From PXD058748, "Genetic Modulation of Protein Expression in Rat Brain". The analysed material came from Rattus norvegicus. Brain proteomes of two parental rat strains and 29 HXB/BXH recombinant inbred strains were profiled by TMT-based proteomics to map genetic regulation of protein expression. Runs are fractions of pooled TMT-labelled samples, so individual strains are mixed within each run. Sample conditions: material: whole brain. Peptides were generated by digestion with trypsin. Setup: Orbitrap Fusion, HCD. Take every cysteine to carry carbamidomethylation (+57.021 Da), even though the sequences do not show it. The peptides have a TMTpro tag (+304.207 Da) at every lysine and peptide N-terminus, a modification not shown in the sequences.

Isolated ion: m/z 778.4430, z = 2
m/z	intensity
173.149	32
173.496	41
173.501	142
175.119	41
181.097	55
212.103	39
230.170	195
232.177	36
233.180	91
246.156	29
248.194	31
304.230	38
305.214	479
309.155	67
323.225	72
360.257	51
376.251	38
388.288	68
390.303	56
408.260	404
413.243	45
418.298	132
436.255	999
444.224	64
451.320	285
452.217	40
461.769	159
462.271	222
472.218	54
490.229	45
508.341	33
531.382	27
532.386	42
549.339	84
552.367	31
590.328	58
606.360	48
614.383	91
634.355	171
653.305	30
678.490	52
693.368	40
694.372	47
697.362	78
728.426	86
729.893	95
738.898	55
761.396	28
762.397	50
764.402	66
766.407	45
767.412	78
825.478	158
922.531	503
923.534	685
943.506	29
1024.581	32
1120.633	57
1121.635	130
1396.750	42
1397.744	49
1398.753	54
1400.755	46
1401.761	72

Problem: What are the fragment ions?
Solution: 451.32 y1 +K | 614.38 y2 +Y | 728.43 y3 +N | 825.48 y4 +P | 413.24 y4++ | 922.53 y5 +P | 461.77 y5++ | 1120.63 y7 +PT | 436.26 b1 +M | 634.36 b3 +PT | 408.26 a1 | 606.36 a3 | 212.10 int PN | 309.16 int PPN | 472.22 int PPNY | 305.21 cleaved tag

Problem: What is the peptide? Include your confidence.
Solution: MPTPPNYK
Confidence in the match: 0.99
Other possibilities: -

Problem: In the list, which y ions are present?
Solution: y1, y2, y3, y4, y5 and y7.